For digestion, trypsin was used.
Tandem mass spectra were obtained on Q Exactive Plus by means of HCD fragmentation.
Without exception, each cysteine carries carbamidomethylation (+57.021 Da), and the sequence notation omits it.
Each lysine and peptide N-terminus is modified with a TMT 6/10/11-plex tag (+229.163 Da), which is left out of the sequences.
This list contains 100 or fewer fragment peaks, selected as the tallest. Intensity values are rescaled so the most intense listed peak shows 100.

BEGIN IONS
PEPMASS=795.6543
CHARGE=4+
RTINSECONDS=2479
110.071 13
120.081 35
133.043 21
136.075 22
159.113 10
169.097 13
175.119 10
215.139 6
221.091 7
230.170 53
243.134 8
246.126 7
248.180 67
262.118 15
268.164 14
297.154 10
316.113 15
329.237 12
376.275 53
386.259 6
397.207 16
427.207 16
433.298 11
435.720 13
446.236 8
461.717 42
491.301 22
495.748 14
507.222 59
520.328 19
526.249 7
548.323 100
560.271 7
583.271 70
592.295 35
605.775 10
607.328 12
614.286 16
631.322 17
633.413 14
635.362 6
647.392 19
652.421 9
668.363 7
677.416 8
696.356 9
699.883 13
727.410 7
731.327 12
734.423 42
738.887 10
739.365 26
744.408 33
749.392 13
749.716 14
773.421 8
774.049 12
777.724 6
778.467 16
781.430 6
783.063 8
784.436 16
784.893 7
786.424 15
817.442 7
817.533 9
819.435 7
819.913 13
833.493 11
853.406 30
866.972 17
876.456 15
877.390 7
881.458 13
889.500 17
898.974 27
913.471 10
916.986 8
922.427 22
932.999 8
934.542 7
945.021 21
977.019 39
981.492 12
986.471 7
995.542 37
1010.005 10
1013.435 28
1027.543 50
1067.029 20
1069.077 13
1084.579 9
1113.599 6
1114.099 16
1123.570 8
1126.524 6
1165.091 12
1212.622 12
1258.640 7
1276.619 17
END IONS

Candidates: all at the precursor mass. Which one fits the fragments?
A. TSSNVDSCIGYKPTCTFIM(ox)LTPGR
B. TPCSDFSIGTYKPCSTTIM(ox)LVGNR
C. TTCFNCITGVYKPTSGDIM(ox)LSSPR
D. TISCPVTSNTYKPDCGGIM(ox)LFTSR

Which one? C, TTCFNCITGVYKPTSGDIM(ox)LSSPR. Count the b and y ions that match: 2 for A, 1 for B, 14 for C and 1 for D.

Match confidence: confident
Annotated peaks: 230.170: tag ion, 1027.543: y17(2+), 977.019: y16(2+), 995.542: y17-CH4SO(2+), 120.081: imm. F, 592.295: b3, 853.406: b5, 1013.435: b6, 898.974: y14(2+), 739.365: b4, 136.075: imm. Y, 945.021: y16-CH4SO(2+), 133.043: imm. C(cam), 1276.619: y12, 866.972: y14-CH4SO(2+), 1212.622: y12-CH4SO, 175.119: y1, 1123.570: b16(2+), 446.236: y4, 677.416: int(GVYK), 819.435: y7, 817.442: y13(2+), 1126.524: b7